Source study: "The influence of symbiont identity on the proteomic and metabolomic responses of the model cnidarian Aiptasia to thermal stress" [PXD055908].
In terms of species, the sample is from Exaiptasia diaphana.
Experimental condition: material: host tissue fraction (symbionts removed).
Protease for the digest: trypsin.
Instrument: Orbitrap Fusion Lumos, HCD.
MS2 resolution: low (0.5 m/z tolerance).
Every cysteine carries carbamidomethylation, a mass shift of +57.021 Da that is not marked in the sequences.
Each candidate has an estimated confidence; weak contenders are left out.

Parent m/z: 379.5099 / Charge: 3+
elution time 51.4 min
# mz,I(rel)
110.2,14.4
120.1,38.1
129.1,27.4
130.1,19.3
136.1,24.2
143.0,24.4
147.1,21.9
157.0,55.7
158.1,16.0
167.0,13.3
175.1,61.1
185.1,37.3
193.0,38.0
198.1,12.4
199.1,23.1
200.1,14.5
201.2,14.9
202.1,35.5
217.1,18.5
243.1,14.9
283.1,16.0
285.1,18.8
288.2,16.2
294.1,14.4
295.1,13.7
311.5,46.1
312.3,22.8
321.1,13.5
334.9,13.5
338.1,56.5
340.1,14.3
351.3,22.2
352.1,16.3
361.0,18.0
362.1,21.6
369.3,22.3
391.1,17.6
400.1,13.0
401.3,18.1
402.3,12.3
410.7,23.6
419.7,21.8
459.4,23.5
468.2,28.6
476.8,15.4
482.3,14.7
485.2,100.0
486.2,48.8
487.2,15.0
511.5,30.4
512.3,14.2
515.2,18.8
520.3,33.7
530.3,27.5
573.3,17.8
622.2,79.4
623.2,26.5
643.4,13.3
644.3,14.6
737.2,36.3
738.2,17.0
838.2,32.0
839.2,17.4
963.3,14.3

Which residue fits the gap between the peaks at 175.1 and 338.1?
The spacing comes out at 163.0. That corresponds to tyrosine (Y), residue mass 163.1.

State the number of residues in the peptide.
Length: 9 residues.

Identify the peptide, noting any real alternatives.
PSNTDHFYR
How sure: 99%

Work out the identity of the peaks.
120.1 is immonium F, 136.1 is immonium Y, 157.0 is a2 or y1-H2O, 167.0 is b2-H2O, 175.1 is y1, 185.1 is b2, 243.1 is y3^2, 311.5 is y4^2, 321.1 is y2-NH3, 338.1 is y2, 369.3 is y5^2, 391.1 is b7-H2O^2, 400.1 is b4 or b7^2, 419.7 is y6^2, 476.8 is y7^2, 485.2 is y3, 515.2 is b5, 520.3 is y8^2, 622.2 is y4, 623.2 is y4+i, 737.2 is y5, 738.2 is y5+i, 838.2 is y6, 839.2 is y6+i

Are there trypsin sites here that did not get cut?
It has none.

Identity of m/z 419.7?
The peak at m/z 419.7 is the ion y6^2, which here means the last 6 residues (TDHFYR), charge 2+.

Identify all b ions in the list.
b2 and b5.

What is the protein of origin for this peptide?
Carbonic anhydrase (A0A913WTA9), residues 248 to 256; it is shared, with other genes numbering 1.